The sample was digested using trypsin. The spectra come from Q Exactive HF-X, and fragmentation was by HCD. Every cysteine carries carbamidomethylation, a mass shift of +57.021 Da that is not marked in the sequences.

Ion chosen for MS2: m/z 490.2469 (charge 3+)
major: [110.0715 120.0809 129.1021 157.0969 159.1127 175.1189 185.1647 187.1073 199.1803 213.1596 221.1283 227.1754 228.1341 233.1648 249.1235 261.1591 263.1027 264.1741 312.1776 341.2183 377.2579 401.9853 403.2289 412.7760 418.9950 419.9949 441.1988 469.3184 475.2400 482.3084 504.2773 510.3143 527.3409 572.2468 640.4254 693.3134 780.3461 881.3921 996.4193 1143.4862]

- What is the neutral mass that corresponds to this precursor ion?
  1467.719 Da. Working: subtract the proton mass 1.00728 from the m/z, then multiply by 3.

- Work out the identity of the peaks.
  y1 +R = 175.1189 | y2 +H = 312.1776 | y3 +Y = 475.2400 | y5 +SM = 693.3134 | y6 +S = 780.3461 | y7 +T = 881.3921 | y7 2+ = 441.1988 | y8 +D = 996.4193 | y9 +F = 1143.4862 | y9 2+ = 572.2468 | b2 +VI = 213.1596 | a2 = 185.1647 | internal IL-CO = 199.1803 | internal IL = 227.1754 | internal LF-CO = 233.1648 | internal LF = 261.1591 | internal FD = 263.1027 | imm. H = 110.0715 | imm. F = 120.0809

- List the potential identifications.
  VILFDTSSMYHR
Probability: 99%

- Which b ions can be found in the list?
  b2.